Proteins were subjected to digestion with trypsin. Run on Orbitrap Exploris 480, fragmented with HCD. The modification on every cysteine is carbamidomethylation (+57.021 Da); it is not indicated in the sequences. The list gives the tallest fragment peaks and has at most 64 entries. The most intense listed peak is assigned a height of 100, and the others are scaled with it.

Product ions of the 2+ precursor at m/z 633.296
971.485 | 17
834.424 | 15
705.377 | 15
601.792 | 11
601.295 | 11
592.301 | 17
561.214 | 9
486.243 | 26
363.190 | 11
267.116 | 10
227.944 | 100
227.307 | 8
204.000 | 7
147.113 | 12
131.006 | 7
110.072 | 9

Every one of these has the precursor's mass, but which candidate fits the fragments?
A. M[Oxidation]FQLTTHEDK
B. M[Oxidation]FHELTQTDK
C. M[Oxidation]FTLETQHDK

It's B: M[Oxidation]FHELTQTDK. Tally of matched b and y ions: 3 for A, 8 for B and 3 for C.

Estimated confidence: 99%
Identified fragments:
147.113  y1
363.190  y3
592.301  y5
705.377  y6
834.424  y7
971.485  y8
486.243  y8^2+
561.214  b4
267.116  a2
601.295  prec-64^2+
110.072  imm(H)
601.792  prec-64^2+ isotope